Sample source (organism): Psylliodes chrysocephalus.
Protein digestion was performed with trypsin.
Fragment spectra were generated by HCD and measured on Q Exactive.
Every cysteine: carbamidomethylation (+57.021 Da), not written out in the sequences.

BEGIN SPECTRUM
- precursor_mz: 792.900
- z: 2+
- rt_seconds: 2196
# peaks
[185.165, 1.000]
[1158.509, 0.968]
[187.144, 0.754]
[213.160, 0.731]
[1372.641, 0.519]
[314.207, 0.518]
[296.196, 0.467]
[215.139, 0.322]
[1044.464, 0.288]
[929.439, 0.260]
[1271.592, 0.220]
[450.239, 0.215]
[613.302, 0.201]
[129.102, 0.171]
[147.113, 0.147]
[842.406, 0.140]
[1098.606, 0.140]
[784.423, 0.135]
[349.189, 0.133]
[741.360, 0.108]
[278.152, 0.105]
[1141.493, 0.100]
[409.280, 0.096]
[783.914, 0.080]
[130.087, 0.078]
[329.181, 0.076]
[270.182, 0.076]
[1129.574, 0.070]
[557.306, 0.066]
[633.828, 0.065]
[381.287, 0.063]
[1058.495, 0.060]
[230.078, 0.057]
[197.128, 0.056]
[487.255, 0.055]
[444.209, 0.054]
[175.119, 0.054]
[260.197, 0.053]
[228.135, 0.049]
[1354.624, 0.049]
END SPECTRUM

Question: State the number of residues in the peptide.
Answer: It has 14 residues.

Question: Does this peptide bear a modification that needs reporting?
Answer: No modifications to list.

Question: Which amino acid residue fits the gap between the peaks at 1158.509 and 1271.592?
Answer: The gap is 113.083, which matches leucine or isoleucine (L/I), residue mass 113.084.

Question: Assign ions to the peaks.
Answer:
147.113	y1 +K
278.152	y2 +M
349.189	y3 +A
450.239	y4 +T
613.302	y5 +Y
741.360	y6 +Q
842.406	y7 +T
929.439	y8 +S
1044.464	y9 +D
1158.509	y10 +N
1271.592	y11 +I
1372.641	y12 +T
213.160	b2 +VI
314.207	b3 +T
129.102	y1-H2O
130.087	y1-NH3
1354.624	y12-H2O
296.196	b3-H2O
409.280	b4-H2O
185.165	a2
187.144	int. IT-CO
197.128	int. IT-H2O
215.139	int. IT
228.135	int. IN
230.078	int. ND
329.181	int. TIN
444.209	int. TIND

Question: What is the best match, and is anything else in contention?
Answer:
  VITINDSTQYTAMK | near certain

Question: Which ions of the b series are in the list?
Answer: b2 and b3.

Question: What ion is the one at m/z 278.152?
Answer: The peak at m/z 278.152 is y2: the last 2 residues (MK), charge 1+.

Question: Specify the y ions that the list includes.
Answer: y1, y2, y3, y4, y5, y6, y7, y8, y9, y10, y11 and y12.